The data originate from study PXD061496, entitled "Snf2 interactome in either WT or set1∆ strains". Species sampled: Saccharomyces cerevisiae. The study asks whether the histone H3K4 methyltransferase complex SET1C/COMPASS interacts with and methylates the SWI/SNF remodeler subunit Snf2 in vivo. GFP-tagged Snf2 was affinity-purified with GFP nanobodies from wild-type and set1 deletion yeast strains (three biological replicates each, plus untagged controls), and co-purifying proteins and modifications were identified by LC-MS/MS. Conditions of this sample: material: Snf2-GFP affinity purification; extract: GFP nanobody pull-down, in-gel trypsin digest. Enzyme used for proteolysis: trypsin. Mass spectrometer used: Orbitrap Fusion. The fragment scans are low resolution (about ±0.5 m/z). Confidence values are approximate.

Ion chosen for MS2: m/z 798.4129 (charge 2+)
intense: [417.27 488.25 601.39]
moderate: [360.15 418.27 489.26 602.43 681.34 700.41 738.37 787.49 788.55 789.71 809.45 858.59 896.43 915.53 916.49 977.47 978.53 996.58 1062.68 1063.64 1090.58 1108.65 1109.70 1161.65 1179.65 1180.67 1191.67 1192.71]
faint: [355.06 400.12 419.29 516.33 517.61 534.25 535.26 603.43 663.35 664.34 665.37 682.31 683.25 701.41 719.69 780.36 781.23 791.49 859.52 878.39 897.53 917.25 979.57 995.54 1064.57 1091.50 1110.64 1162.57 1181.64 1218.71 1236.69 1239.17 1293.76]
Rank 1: SAFVEFGASVIAGGQR
Confidence: 99%
Calculated mass: 1594.8104 Da
Precursor error: +0.6 ppm
Explained intensity: 87%
Bond coverage: 12 of 15
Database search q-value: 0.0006
Source protein: SWI/SNF global transcription activator complex subunit SWP82 (SWP82, P43554)
Residues: 190-205
Neutral mass: 1594.811 Da
Order not fixed by the main ion series: S1-A2, F3-V4, Q15-R16
Interpreted peaks:
* 360.15 = y3
* 417.27 = y4
* 418.27 = y4 13C
* 488.25 = y5
* 489.26 = y5 13C
* 516.33 = b5-H2O
* 534.25 = b5
* 601.39 = y6
* 602.43 = y6 13C
* 663.35 = b6-H2O
* 681.34 = b6
* 682.31 = b6 13C
* 700.41 = y7
* 701.41 = y7 13C
* 719.69 = y14++
* 738.37 = b7
* 787.49 = y8
* 788.55 = y8 13C
* 789.71 = p-H2O++
* 791.49 = b8-H2O
* 809.45 = b8
* 858.59 = y9
* 859.52 = y9 13C
* 878.39 = b9-H2O
* 896.43 = b9
* 915.53 = y10
* 916.49 = y10 13C
* 977.47 = b10-H2O
* 978.53 = b10-H2O 13C
* 995.54 = b10
* 1062.68 = y11
* 1063.64 = y11 13C
* 1090.58 = b11-H2O
* 1091.50 = b11-H2O 13C
* 1108.65 = b11
* 1109.70 = b11 13C
* 1161.65 = b12-H2O
* 1162.57 = b12-H2O 13C
* 1179.65 = b12
* 1180.67 = b12 13C
* 1191.67 = y12
* 1218.71 = b13-H2O
* 1236.69 = b13
* 1293.76 = b14